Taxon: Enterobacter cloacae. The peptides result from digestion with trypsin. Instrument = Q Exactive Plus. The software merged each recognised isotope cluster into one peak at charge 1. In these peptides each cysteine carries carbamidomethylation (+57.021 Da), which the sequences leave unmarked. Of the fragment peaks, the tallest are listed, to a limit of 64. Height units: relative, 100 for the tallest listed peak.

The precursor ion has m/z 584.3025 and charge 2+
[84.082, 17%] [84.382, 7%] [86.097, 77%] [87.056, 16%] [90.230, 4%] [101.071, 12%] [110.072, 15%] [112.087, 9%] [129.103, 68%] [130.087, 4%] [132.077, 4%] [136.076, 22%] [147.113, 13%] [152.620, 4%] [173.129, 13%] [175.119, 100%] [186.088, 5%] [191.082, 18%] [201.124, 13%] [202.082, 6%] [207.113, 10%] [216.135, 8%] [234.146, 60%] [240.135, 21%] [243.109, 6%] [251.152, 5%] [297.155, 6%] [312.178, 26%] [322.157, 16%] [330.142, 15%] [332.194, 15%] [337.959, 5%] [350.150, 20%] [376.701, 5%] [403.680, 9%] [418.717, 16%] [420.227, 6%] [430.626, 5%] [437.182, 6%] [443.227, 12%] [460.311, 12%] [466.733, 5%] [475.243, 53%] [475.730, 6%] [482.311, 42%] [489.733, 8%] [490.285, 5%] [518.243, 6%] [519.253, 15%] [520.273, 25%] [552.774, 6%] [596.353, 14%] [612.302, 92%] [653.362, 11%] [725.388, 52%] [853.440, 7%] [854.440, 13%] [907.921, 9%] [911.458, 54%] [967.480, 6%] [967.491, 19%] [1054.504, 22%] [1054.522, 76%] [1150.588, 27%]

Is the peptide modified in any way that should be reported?
None to report.

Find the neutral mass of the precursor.
Mass (neutral) 1166.590 Da, computed as (m/z − 1.00728) × 2.

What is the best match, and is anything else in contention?
  ISNQLHYHR | near certain, 99%

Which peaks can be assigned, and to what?
86.097: imm. L/I, 87.056: imm. N, 101.071: imm. Q, 110.072: imm. H, 112.087: imm. R-17, 136.076: imm. Y, 173.129: a2, 175.119: y1, 201.124: b2, 202.082: int(SN), 243.109: int(NQ), 251.152: int(LH), 297.155: b3-18, 312.178: y2, 330.142: int(SNQ), 418.717: y6-17^2+, 443.227: b4, 475.243: y3, 475.730: y7-17^2+, 519.253: y8-17^2+, 612.302: y4, 725.388: y5, 853.440: y6, 967.491: y7, 1054.522: y8